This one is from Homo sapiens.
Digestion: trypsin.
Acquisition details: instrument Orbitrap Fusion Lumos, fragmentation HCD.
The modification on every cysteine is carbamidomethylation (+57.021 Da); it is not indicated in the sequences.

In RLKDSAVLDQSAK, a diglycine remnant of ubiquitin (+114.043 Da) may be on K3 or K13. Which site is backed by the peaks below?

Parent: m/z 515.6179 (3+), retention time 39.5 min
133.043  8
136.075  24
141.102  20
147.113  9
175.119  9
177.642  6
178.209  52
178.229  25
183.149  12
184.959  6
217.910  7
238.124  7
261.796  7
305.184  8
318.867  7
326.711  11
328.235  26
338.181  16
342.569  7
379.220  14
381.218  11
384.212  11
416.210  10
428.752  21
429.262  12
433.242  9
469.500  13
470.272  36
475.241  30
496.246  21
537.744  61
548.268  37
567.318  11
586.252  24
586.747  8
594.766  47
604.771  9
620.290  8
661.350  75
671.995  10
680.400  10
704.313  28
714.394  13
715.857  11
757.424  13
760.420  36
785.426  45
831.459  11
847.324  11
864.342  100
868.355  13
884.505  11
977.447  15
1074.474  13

The modification lies on K3, hence RLK[GG]DSAVLDQSAK. The assignment to K3 agrees with y5+ at 548.268, y6+ at 661.350 and b6+ at 785.426, while the assignment to K13 does not.

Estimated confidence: very high
Peak assignments:
y1+ 147.113
y3+ 305.184
b6-H2O++ 384.212
y4-NH3+ 416.210
y4+ 433.242
y5+ 548.268
y6+ 661.350
b5+ 714.394
y7+ 760.420
b6+ 785.426
y8+ 831.459
b7+ 884.505